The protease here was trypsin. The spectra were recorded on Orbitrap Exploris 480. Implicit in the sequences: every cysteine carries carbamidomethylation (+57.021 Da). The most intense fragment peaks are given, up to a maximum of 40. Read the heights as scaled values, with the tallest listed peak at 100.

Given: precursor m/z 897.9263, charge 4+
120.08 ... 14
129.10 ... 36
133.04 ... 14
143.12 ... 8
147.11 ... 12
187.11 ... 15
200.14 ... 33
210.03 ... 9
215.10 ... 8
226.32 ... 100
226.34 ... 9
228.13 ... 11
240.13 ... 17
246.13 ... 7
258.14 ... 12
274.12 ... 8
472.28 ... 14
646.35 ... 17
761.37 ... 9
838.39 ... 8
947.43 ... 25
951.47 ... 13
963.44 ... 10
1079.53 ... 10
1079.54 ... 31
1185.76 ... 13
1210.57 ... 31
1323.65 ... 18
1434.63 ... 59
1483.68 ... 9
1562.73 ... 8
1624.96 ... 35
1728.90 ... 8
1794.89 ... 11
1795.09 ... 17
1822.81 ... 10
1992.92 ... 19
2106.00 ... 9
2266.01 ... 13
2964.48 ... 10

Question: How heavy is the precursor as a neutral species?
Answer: From (m/z − 1.00728) × 4 we get 3587.676 Da.

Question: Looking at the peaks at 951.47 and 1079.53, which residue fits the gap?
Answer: Observed difference: 128.06. Matching residue: glutamine (Q). Residue mass: 128.06.

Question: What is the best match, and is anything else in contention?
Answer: DVMQNHLLQMLCLVAMEKPASTDSDDVRDEK - 0.99

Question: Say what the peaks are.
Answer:
147.11,y1
646.35,y5
761.37,y6
963.44,y8
1434.63,y13
1562.73,y14
1822.81,y16
947.43,y17++
1992.92,y18
2106.00,y19
2266.01,y20
215.10,b2
838.39,b7
951.47,b8
1079.53,b9
1210.57,b10
1323.65,b11
1483.68,b12
129.10,y1-H2O
258.14,y2-H2O
187.11,a2
246.13,int LC-CO
274.12,int LC
133.04,imm. C(cam)

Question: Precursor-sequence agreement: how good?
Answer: From the calculated m/z, 897.9255, an error of +0.9 ppm follows.

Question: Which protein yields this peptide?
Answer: Glucose-6-phosphate 1-dehydrogenase (G6pdx, P05370), residues 258 to 288.